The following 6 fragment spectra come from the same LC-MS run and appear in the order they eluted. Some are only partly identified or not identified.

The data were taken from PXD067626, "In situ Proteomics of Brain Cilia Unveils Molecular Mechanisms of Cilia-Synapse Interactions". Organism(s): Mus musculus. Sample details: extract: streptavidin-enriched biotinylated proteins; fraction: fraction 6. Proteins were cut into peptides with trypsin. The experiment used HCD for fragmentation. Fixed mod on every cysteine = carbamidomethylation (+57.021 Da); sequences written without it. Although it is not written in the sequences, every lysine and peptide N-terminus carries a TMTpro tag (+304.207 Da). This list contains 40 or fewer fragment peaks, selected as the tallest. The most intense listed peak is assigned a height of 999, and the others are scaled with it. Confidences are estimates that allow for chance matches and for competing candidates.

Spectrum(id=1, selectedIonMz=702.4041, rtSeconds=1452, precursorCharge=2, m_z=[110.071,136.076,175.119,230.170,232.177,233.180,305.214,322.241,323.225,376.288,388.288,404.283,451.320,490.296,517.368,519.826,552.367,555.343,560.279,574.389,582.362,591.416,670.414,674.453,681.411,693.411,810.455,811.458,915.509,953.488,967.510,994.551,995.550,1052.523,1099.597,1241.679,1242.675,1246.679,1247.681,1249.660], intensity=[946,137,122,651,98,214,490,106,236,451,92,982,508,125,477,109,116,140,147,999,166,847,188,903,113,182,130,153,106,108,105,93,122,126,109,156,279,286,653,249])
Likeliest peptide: PSSFTEK - about even, 45%
Peak identities: y1 451.32 | intact tag 305.21 | prec-H2O²⁺ 693.41 | y4-NH3 811.46 | y4-H2O 810.46 | y3 681.41 | b6 953.49 | y5 915.51

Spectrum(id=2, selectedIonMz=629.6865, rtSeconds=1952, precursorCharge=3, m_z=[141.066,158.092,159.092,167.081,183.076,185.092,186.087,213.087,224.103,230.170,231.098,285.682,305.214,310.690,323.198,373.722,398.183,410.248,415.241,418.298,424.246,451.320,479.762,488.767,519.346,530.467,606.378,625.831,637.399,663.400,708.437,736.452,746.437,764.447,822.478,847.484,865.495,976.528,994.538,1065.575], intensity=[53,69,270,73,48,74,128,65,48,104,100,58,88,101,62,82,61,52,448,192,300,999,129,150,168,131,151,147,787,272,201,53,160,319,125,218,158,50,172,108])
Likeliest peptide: LTSGTTEANAWK - almost certain, 99%
Share of listed intensity explained: 71%
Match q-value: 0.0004
Protein's organism: Streptomyces avidinii
Specificity: one end was not made by the enzyme
Peak identities: y1 451.32 | y2 637.40 | b5 764.45 | b4 663.40 | W immonium 159.09 | b6-H2O 847.48 | y3 708.44 | b1 418.30 | b7 994.54 | b2 519.35 | b5-H2O 746.44 | b6 865.50 | b3 606.38 | AN internal 186.09 | y4 822.48 | b8 1065.58 | y2-NH3²⁺ 310.69 | TE internal 231.10 | intact tag 305.21 | AN-CO internal 158.09 | TE-H2O internal 213.09 | a5 736.45 | b7-H2O 976.53

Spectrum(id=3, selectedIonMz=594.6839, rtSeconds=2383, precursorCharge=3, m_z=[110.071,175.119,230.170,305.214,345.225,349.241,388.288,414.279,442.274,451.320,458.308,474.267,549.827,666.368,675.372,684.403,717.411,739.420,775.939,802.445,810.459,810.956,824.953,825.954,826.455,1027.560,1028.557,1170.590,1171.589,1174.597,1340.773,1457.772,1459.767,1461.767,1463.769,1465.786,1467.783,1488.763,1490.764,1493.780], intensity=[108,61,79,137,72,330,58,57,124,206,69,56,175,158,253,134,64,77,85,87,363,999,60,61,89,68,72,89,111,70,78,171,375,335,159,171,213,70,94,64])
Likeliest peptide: no confident match

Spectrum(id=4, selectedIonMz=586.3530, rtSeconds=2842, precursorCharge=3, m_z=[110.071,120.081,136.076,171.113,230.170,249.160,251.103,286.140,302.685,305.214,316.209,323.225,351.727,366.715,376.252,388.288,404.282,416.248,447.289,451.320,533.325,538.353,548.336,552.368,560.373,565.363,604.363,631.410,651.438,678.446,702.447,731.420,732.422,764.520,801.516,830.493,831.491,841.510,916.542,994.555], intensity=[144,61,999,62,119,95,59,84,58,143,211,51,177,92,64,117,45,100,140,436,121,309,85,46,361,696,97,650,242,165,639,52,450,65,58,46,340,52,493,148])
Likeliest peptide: AALAAVDYINK - almost certain, 99%
Share of listed intensity explained: 61%
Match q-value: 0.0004
Protein's organism: Bos taurus
Specificity: one end was not made by the enzyme
Peak identities: Y immonium 136.08 | y2 565.36 | b4 631.41 | b5 702.45 | b7 916.54 | y1 451.32 | b3 560.37 | y3 678.45 | intact tag 305.21 | b2 447.29 | y2-NH3 548.34 | AVD internal 286.14 | b1 376.25 | AV internal 171.11 | b6 801.52 | y4 841.51

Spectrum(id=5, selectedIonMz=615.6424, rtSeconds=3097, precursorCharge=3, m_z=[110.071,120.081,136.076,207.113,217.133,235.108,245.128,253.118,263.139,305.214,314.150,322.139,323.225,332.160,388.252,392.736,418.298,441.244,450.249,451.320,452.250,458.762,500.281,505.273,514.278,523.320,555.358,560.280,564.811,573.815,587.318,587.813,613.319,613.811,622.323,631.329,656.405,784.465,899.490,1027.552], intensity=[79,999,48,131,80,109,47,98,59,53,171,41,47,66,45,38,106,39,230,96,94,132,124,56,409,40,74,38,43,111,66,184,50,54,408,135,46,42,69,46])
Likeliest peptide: LHTQDQFSPFSFS - almost certain, 99%
Share of listed intensity explained: 75%
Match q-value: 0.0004
Protein's organism: Mus musculus
Specificity: one end was not made by the enzyme
Peak identities: F immonium 120.08 | b6²⁺ 514.28 | b8-H2O²⁺ 622.32 | b5²⁺ 450.25 | b7²⁺ 587.81 | FSP-H2O internal 314.15 | b8²⁺ 631.33 | y2-H2O 235.11 | b1 418.30 | y2 253.12 | PF-CO internal 217.13 | H immonium 110.07 | b2 555.36 | b5 899.49 | FSP internal 332.16 | b6-H2O²⁺ 505.27 | intact tag 305.21 | PF internal 245.13 | b6 1027.55 | b3 656.41 | b4 784.47 | y3-H2O 322.14 | b5-H2O²⁺ 441.24 | b4²⁺ 392.74

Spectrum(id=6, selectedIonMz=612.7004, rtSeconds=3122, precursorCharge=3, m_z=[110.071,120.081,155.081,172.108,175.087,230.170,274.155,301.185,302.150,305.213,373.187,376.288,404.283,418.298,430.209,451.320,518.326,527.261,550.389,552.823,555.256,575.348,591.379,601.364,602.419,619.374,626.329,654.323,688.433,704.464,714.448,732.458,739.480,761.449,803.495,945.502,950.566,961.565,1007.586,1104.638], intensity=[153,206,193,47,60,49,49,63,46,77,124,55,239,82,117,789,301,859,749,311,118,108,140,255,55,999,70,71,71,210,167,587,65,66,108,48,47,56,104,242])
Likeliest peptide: VNTIPGFD[Dehydrated]GVVK - highly likely, 85%
Share of listed intensity explained: 73%
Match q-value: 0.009
Protein's organism: Mus musculus
Peak identities: b3 619.37 | y1 451.32 | y2 550.39 | b4 732.46 | y8²⁺ 552.82 | b2 518.33 | b3-H2O 601.36 | y8 1104.64 | b1 404.28 | a4 704.46 | F immonium 120.08 | PG internal 155.08 | b4-H2O 714.45 | a3 591.38 | PGFD[Dehydrated]GV internal 555.26 | y5 803.50 | y7 1007.59 | intact tag 305.21 | a1 376.29 | y6 950.57 | PGF internal 302.15